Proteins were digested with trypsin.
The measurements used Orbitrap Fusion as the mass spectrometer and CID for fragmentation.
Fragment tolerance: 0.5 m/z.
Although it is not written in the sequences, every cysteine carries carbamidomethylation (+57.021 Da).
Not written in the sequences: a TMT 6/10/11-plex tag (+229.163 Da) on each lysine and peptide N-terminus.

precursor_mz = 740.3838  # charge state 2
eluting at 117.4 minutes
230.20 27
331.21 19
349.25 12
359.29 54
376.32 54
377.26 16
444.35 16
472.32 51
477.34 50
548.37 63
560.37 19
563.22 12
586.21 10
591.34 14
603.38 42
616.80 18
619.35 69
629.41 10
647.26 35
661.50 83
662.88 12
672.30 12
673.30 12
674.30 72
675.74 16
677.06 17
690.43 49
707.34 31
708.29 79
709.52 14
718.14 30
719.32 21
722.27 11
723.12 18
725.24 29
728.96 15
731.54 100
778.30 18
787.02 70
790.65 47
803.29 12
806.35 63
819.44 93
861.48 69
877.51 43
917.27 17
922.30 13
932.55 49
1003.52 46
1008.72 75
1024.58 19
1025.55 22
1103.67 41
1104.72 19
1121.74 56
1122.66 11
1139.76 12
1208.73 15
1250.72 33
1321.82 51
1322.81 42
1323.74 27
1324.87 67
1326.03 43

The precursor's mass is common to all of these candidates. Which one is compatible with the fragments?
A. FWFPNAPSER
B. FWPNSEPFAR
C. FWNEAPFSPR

C

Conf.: 99%
Fragment matches: 349.25 = a1, 359.29 = y3, 563.22 = b2, 603.38 = y5, 674.30 = y6, 731.54 = prec-H2O 2+, 803.29 = y7, 806.35 = b4, 877.51 = b5, 917.27 = y8, 1103.67 = y9, 1104.72 = y9 M+1, 1121.74 = b7, 1122.66 = b7 M+1, 1208.73 = b8